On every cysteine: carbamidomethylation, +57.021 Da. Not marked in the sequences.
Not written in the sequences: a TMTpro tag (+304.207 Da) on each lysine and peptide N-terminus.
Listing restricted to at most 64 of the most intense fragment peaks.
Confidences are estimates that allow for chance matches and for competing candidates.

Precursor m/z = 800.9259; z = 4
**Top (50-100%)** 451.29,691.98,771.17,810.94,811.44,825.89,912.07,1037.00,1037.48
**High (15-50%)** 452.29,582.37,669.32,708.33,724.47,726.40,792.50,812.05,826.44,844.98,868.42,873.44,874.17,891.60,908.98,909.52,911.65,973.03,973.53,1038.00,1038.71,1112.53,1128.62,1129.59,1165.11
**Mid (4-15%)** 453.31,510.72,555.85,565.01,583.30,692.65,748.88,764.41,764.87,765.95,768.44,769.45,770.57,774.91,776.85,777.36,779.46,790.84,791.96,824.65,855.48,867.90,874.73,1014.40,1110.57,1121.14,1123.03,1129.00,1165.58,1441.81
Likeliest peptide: TTSFAESCKPVQQPSAFGSMK
ID confidence: 0.99
Other possibilities: none
Elemental formula: C122[13C]21H229N29[15N]6O42S2 | Calculated monoisotopic mass: 3199.6827 Da | Explained intensity: 33% | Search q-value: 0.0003 | Protein match: Glycogen synthase kinase-3 beta (GSK3B, P49841) | Position in protein: 7-27 | Taxon: Homo sapiens | Neutral mass: 3199.674 Da | Stretches of unproven order: T1-K9, P10-V11, P14-S15
Peak identities:
y1 451.29
y1+i 452.29
y8^2 565.01
y2 582.37
y2+i 583.30
y3 669.32
y4-H2O 708.33
y4 726.40
y12^2 790.84
b9^2 810.94
y5-H2O 855.48
y5 873.44
b11^2 908.98
b12^2 973.03
b13^2 1037.48
y8-H2O 1110.57
y8 1128.62
b15^2 1129.59
b16^2 1165.11

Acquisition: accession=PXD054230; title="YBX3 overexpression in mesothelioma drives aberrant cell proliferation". The sample was taken from Homo sapiens. Sample conditions: material: cultured cells; mixed conditions: mesothelioma patient-derived cell lines 7T, 8T, 13T and healthy primary control cells. The proteins were cleaved with trypsin. Spectra were recorded on Orbitrap Fusion Lumos using CID fragmentation. Fragment m/z values are accurate only to about 0.5.